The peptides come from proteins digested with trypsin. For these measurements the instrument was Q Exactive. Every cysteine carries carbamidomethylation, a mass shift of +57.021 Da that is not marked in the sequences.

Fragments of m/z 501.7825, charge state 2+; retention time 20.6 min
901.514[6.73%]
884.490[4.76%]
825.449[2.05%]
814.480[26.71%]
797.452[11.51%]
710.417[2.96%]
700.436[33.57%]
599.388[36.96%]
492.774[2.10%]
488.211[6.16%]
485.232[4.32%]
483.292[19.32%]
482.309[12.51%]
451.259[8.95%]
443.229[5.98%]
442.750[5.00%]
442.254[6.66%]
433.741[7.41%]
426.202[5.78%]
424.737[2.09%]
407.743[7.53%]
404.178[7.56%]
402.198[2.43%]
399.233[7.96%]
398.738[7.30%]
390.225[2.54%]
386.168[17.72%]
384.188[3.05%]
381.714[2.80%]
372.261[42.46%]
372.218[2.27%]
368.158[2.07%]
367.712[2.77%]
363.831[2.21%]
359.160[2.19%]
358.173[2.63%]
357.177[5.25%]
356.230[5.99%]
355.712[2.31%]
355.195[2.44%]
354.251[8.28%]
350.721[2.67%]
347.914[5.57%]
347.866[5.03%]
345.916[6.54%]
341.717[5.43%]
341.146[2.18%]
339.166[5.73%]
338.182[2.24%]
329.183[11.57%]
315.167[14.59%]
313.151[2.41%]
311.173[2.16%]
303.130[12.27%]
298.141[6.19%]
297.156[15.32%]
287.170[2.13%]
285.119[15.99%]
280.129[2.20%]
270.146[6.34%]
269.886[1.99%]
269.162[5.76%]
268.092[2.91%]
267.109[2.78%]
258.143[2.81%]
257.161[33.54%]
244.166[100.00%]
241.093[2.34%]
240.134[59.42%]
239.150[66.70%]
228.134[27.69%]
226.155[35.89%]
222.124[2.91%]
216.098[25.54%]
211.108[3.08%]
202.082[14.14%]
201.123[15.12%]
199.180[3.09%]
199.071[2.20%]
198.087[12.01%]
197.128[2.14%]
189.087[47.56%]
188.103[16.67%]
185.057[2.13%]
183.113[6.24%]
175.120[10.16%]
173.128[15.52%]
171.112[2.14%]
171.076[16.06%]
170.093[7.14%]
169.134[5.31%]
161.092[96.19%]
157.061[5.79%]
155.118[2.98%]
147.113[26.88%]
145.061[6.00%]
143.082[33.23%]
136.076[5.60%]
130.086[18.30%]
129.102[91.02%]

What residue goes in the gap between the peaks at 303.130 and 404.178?
For a gap of 101.048, the match is threonine (T), with residue mass 101.048.

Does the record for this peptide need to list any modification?
Nope.

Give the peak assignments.
mz,ion
147.113,y1 +K
244.166,y2 +P
372.261,y3 +K
599.388,y5 +VQ
700.436,y6 +T
350.721,y6(2+)
814.480,y7 +N
407.743,y7(2+)
901.514,y8 +S
451.259,y8(2+)
189.087,b2 +TS
303.130,b3 +N
404.178,b4 +T
129.102,y1-H2O
130.086,y1-NH3
226.155,y2-H2O
354.251,y3-H2O
482.309,y4-H2O
483.292,y4-NH3
341.717,y6-H2O(2+)
797.452,y7-NH3
398.738,y7-H2O(2+)
399.233,y7-NH3(2+)
884.490,y8-NH3
442.254,y8-H2O(2+)
442.750,y8-NH3(2+)
171.076,b2-H2O
285.119,b3-H2O
386.168,b4-H2O
485.232,b5-H2O
161.092,a2
492.774,precursor-H2O(2+)
173.128,int TV-CO
183.113,int TV-H2O
188.103,int NT-CO
198.087,int NT-H2O
201.123,int TV
202.082,int SN
216.098,int NT
228.134,int VQ
257.161,int QK
297.156,int NTV-H2O
311.173,int TVQ-H2O
315.167,int NTV
329.183,int TVQ
356.230,int VQK
402.198,int SNTV

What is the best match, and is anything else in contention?
#1 TSNTVQKPK: 0.99

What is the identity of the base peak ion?
The peak at m/z 244.166 is assigned to y2, which represents the last 2 residues (PK), charge 1+.

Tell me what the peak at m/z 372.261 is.
You are looking at y3 at m/z 372.261, which corresponds to the last 3 residues (KPK), charge 1+.

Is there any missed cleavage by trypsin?
None present.

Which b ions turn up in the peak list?
b2, b3 and b4.